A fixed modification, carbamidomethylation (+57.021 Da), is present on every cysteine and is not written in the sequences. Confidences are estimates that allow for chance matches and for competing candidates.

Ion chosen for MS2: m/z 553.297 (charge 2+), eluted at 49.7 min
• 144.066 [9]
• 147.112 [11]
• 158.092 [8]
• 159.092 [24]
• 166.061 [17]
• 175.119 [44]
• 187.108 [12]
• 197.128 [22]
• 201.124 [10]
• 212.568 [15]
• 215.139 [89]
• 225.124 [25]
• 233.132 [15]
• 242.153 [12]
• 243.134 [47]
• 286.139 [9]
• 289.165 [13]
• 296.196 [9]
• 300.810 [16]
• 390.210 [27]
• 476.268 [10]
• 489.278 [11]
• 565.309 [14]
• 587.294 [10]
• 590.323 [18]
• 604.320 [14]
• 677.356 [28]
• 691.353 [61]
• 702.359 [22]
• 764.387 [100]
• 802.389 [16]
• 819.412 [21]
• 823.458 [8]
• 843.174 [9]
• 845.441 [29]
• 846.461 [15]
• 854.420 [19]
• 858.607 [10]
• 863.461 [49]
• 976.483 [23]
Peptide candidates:
1) ELVSSTVSGAR - near certain
Mods: none
Chemical formula: C45H80N14O18
Calculated monoisotopic mass: 1104.5775 Da
Bonds covered: 7 of 10
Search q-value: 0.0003
Order taken from the database: E1-L2, S8-A10
Assigned peaks: y(8) = 764.39, a(2) = 215.14, y(9) = 863.46, b(2) = 243.13, y(1) = 175.12, y(9)-H2O = 845.44, y(7) = 677.36, y(4) = 390.21, b(2)-H2O = 225.12, y(6) = 590.32, internal VS = 187.11, y(5) = 489.28, internal TV = 201.12, y(1)-NH3 = 158.09

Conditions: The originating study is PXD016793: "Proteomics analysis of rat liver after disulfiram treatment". Source organism: Rattus norvegicus. Proteins were digested with trypsin. Instrument and fragmentation method: Q Exactive, HCD.